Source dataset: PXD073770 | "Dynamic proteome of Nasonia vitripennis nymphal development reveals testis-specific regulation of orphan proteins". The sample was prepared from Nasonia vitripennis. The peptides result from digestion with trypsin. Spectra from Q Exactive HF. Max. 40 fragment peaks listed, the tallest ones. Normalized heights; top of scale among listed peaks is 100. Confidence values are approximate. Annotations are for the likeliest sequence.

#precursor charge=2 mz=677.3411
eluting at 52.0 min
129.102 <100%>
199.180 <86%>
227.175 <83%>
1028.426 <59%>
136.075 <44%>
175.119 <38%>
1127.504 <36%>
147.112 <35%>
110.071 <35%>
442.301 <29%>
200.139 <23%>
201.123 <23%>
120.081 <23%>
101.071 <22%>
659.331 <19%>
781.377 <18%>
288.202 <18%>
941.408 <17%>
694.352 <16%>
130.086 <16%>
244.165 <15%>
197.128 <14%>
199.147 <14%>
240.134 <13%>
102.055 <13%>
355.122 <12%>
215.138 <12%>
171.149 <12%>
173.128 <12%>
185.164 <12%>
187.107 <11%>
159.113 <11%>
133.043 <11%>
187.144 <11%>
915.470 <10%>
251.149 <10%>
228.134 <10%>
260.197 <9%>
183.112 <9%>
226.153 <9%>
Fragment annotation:
y1-H2O	129.10
y1-NH3	130.09
Imm-C(cam)	133.04
y1	147.11
a2	199.18
b2	227.18
y2	260.20
y6	694.35
y7	781.38
y8	941.41
y9	1028.43
y10	1127.50
Peptide: LLVSC[+57.0215]SSDMTIK, probability 99%
Mods: carbamidomethylation on C5
Elemental formula: C56H100N14O20S2
Calculated mass: 1352.6680 Da
Error: -0.2 ppm
Intensity explained: 50%
Bonds covered: 7 of 11
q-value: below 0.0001
From protein: Lissencephaly-1 homolog (100113798, A0A7M7QWW2)
Protein positions: 164-175
Protein's organism: Nasonia vitripennis
Measured neutral mass: 1352.668 Da
Residues the ladder does not order: S7-T10